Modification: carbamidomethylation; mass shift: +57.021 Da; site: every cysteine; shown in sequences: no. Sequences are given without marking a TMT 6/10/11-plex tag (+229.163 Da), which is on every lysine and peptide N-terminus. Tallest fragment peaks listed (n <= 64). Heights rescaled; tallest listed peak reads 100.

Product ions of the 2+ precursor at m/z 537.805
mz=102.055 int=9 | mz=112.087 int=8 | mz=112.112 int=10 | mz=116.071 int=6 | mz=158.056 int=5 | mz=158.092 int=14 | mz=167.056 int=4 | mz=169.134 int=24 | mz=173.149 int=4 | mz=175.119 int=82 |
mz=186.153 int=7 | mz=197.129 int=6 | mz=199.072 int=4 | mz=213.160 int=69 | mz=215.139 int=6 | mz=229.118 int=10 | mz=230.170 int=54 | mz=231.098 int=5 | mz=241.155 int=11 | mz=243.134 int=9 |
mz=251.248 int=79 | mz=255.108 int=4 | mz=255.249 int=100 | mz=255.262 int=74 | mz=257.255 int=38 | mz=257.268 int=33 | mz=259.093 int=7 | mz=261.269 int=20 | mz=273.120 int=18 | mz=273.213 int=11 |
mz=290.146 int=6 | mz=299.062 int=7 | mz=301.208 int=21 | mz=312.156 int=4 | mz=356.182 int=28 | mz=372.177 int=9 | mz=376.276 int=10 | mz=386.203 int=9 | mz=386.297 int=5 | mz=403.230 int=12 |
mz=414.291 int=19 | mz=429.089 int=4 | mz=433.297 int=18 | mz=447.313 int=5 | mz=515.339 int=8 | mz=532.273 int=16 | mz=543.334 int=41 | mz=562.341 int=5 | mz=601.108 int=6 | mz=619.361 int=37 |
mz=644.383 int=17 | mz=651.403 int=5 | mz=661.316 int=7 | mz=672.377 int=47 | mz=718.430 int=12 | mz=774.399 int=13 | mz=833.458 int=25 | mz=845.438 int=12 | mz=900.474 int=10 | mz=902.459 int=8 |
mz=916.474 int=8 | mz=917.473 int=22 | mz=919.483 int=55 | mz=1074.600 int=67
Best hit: ALEELDR (0.50); or ALEEIDR (0.50)
Observed mass: 1073.595 Da
Peak annotations for the leading candidate: 102.055 is E immonium | 112.087 is R-NH3 immonium | 158.092 is y1-NH3+ | 175.119 is y1+ | 230.170 is whole tag | 273.120 is y2-NH3+ | 273.213 is a1+ | 290.146 is y2+ | 301.208 is b1+ | 372.177 is internal LEE | 386.203 is y3-NH3+ | 386.297 is a2+ | 403.230 is y3+ | 414.291 is b2+ | 515.339 is a3+ | 532.273 is y4+ | 543.334 is b3+ | 644.383 is a4+ | 661.316 is y5+ | 672.377 is b4+ | 774.399 is y6+ | 1074.600 is parent+

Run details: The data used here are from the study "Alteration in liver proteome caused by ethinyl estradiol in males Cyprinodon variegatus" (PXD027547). The specimen is from Cyprinodon variegatus. Conditions of this sample: run type: fraction series; material: liver; sex: male; TMT mix: 5 ethinyl estradiol 100 ng/L pools and 5 solvent control (DMSO) pools; time: 7 days exposure. Proteins were subjected to digestion with trypsin. The instrument was LTQ Orbitrap Elite.